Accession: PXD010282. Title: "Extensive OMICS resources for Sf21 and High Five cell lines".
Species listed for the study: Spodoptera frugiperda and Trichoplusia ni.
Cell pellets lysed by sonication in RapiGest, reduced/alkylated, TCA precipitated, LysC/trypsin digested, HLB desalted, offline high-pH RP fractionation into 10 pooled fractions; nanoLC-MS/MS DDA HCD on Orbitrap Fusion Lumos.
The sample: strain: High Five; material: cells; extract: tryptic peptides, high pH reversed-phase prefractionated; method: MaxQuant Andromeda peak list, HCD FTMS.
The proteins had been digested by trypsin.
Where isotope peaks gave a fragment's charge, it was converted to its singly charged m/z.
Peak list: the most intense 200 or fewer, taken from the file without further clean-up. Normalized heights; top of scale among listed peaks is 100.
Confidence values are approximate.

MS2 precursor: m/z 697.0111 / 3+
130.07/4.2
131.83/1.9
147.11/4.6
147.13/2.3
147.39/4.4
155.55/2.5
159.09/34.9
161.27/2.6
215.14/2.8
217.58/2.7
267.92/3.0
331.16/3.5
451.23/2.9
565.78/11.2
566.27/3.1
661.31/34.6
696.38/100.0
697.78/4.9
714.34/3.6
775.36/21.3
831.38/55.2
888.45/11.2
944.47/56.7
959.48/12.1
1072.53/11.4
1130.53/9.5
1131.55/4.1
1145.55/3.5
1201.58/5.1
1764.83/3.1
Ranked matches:
  RSLTEEDLWALNPQDSSK, probability 90%
Mods: none | Error: -0.4 ppm | Intensity explained: 61%
Peak labels:
147.11,y1
159.09,Imm-W
215.14,internal-LT
331.16,y6^2
565.78,b9^2
661.31,y6
775.36,y7
831.38,b7
888.45,y8
944.47,b8
959.48,y9
1145.55,y10
1201.58,b10